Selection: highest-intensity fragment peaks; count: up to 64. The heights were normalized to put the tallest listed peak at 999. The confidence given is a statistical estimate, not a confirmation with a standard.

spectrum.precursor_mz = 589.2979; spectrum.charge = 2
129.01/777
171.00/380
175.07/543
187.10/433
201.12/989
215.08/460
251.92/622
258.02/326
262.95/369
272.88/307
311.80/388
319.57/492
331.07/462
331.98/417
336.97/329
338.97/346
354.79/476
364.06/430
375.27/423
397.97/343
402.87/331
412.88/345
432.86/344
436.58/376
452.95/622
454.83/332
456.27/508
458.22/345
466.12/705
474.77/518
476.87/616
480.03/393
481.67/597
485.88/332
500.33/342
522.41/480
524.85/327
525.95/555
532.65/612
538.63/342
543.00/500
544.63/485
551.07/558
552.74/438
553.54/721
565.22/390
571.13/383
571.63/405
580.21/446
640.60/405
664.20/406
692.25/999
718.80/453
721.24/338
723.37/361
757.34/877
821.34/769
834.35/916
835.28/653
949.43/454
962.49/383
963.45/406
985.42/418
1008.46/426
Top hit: DLQEAVM[Oxidation]SIR (99%)
Molecular formula: C48H84N14O18S | Calculated monoisotopic mass: 1176.5809 Da | Error: +0.3 ppm | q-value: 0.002 | Measured neutral mass: 1176.581 Da
Fragment assignments: 175.07 -> y1, 375.27 -> y3, 522.41 -> y4, 692.25 -> y6, 821.34 -> y7, 949.43 -> y8, 201.12 -> a2, 580.21 -> precursor-H2O(2+)

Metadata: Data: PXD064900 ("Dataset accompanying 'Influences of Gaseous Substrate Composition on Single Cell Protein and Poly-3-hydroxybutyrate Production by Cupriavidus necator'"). Organism(s): Cupriavidus necator H16. Cell lysis and trypsin digestion by pressure cycling; nanoLC 240 min on Ultimate 3000 with Orbitrap Fusion Lumos, data-dependent OT-IT acquisition; label-free quantification in Proteome Discoverer. Recorded for this sample: strain: H16 (ATCC 17699); material: cell pellet; medium: defined minimal medium DSM 55 modified. The protease here was trypsin. Measured on Orbitrap Fusion Lumos. Low-resolution MS/MS; allow 0.5 m/z on fragment masses.